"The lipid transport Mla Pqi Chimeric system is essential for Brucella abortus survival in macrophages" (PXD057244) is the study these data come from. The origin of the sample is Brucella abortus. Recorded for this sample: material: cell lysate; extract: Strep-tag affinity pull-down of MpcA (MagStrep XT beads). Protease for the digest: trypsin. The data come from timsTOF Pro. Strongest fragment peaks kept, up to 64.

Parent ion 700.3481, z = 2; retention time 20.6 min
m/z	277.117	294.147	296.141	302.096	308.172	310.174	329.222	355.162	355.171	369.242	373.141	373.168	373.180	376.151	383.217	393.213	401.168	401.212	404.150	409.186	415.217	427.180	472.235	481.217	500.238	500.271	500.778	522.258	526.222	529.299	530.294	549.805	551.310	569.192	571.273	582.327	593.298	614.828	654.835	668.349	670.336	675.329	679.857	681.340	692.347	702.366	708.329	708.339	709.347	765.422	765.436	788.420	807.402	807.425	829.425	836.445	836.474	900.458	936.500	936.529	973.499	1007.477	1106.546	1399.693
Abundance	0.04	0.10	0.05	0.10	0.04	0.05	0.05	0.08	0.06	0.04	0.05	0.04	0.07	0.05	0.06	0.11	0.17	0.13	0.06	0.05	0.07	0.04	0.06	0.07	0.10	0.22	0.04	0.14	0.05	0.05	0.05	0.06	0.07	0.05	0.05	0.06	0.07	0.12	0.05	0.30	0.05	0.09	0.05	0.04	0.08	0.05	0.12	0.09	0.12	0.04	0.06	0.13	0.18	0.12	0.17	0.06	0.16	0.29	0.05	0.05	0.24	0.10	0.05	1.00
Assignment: GDEVVAHVAEVM(ox)K
Probability correct: 99%
Mods: oxidation on M12
Error: +0.2 ppm
Matched intensity: 57%
Cleavages seen: 9 of 12
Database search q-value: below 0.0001
Protein's organism: Brucella abortus
Order not fixed by the main ion series: G1-E3, M12-K13
Peaks accounted for:
277.117,y2-17
294.147,y2
302.096,b3
308.172,internal-VAH
383.217,y7-64^2
393.213,y3
401.168,b4
415.217,y7^2
500.238,b5
500.271,y9^2
522.258,y4
529.299,y5-64
549.805,y10^2
571.273,b6
593.298,y5
668.349,parent-64^2
675.329,y6-17
708.329,b7
765.422,y7-64
807.402,b8
829.425,y7
900.458,y8
1007.477,b10
1106.546,b11
1399.693,parent